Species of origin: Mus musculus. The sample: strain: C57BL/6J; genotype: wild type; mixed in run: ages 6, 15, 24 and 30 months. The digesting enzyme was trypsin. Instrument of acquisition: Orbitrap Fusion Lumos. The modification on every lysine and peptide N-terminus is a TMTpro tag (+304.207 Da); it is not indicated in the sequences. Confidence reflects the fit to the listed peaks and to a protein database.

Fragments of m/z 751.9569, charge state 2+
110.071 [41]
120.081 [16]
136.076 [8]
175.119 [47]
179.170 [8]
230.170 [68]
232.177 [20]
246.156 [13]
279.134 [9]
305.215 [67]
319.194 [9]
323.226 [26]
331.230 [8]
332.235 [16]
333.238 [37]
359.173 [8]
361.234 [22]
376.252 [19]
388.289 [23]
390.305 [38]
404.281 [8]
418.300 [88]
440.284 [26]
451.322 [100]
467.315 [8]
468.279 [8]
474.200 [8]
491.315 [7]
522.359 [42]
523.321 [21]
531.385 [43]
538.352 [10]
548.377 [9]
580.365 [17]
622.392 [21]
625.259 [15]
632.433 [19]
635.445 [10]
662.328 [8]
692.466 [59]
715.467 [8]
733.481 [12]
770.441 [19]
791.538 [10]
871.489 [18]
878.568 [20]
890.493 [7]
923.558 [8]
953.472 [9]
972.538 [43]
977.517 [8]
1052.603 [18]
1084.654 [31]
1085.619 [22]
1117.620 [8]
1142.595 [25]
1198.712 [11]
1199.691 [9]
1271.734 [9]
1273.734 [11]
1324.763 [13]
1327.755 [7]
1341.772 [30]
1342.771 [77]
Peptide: LITTW(+3.99)EK
Match confidence: strong, 90%
Other possibilities: -
Calculated monoisotopic mass: 1501.9001 Da | Error: -0.6 ppm | Intensity explained: 36% | Cleavages seen: 6 of 6 | Source protein: Transmembrane protein 19 (Tmem19, Q91W52) | Residues: 203-209 | Precursor neutral mass: 1501.899 Da
Marked peaks: 451.322 -> y(1), 580.365 -> y(2), 770.441 -> y(3), 871.489 -> y(4), 972.538 -> y(5), 1085.619 -> y(6), 418.300 -> b(1), 531.385 -> b(2), 632.433 -> b(3), 733.481 -> b(4), 923.558 -> b(5), 1052.603 -> b(6), 715.467 -> b(4)-H2O, 390.305 -> a(1), 305.215 -> tag ion